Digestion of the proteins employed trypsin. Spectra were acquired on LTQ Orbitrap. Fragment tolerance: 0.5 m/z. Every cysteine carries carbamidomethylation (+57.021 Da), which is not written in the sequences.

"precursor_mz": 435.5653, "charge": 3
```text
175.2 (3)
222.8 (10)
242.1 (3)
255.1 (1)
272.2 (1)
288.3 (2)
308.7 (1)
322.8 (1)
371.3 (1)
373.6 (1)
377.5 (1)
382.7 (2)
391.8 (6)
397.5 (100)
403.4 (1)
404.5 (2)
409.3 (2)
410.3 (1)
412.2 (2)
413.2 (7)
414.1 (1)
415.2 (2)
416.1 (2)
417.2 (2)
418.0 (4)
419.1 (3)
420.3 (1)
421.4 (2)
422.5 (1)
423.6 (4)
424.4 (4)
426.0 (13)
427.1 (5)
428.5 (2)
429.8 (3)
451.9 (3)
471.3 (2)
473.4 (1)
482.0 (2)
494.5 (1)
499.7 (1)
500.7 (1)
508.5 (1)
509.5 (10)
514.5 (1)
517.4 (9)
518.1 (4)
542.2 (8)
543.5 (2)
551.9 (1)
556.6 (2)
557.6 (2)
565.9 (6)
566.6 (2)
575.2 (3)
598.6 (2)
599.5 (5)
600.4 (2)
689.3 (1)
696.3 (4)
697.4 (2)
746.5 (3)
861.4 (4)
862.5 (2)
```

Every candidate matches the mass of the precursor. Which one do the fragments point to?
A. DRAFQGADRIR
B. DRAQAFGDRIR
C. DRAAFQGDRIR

Option B: DRAQAFGDRIR. Matched b and y fragment ions: 11 for A, 17 for B and 14 for C.

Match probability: 99%
Matched peaks: [(175.2, "y1"), (222.8, "y3^2+"), (418.0, "y7^2+"), (482.0, "y8^2+"), (517.4, "y9^2+"), (397.5, "y10^3+"), (471.3, "b4"), (542.2, "b5"), (861.4, "b8"), (509.5, "b9^2+"), (565.9, "b10^2+"), (862.5, "b8 isotope")]